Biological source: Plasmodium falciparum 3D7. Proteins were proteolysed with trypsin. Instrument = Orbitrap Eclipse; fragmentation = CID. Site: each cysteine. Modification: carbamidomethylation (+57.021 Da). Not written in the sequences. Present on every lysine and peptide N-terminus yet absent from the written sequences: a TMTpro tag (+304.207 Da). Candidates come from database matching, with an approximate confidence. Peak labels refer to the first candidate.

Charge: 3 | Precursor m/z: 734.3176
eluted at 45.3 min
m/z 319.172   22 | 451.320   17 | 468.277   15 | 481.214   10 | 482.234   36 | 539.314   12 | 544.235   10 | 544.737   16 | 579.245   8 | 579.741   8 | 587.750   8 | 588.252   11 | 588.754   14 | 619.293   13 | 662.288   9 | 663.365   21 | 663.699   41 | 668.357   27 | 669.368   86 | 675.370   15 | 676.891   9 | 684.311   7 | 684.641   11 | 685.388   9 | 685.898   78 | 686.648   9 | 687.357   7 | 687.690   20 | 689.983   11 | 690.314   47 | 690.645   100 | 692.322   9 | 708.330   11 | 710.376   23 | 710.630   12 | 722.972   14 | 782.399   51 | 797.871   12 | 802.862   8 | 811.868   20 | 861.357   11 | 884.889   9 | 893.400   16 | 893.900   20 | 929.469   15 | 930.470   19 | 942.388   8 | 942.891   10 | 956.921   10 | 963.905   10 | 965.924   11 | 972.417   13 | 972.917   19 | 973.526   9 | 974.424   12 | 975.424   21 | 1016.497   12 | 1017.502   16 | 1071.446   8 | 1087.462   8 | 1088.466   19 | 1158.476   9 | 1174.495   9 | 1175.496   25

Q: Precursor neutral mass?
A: The expression (m/z − 1.00728) × 3 evaluates to 2199.931 Da.

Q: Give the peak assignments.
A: 319.172 y3+ | 468.277 b1+ | 481.214 y8++ | 482.234 y4+ | 539.314 b2+ | 544.235 y10-H3PO4++ | 587.750 y11-H3PO4++ | 588.252 y11-H3PO4++ 13C | 588.754 y11-H3PO4++ 13C2 | 619.293 y5+ | 668.357 b3+ | 782.399 b4+ | 929.469 b5+ | 1016.497 b6+ | 1087.462 y10-H3PO4+ | 1174.495 y11-H3PO4+

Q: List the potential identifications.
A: YAENFSGS[+79.9663]NNNHYGSR
Est. probability: 0.98

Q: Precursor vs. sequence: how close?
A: We calculate m/z 734.3171, so the error is +0.6 ppm.

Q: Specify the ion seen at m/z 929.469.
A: Peak at m/z 929.469, assigned b5+: the first 5 residues (YAENF), charge 1+.

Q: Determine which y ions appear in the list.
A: y3, y4, y5 and y8.